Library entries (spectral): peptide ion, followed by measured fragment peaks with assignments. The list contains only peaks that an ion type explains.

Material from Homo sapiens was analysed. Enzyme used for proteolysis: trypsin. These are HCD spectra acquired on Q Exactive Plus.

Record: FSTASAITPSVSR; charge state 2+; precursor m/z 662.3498
120.081; 71 (Imm-F)
145.097; 8 (internal TA-CO)
155.082; 4 (internal TA-H2O)
159.077; 4 (internal AS)
171.077; 7 (internal ST-H2O)
173.092; 21 (internal TA)
175.119; 11 (y1)
189.087; 3 (internal ST)
207.113; 24 (a2)
217.097; 21 (b2-H2O)
235.108; 15 (b2)
242.114; 23 (internal STA-H2O)
260.125; 8 (internal STA)
262.152; 4 (y2)
318.145; 44 (b3-H2O)
331.162; 5 (internal TASA)
336.157; 4 (b3)
389.182; 12 (b4-H2O)
476.213; 4 (b5-H2O)
527.289; 5 (y5-H2O)
528.280; 11 (y5-NH3)
536.294; 16 (y11-H2O^2)
545.305; 79 (y5)
547.252; 5 (b6-H2O)
565.261; 4 (b6)
628.339; 3 (y6-H2O)
629.326; 4 (y6-NH3)
646.352; 100 (y6)
759.436; 84 (y7)
830.473; 56 (y8)
899.491; 6 (y9-H2O)
917.504; 99 (y9)
970.538; 3 (y10-H2O)
988.543; 42 (y10)
1071.582; 4 (y11-H2O)
1089.591; 23 (y11)
1176.625; 8 (y12)
Estimated confidence: near certain, 99%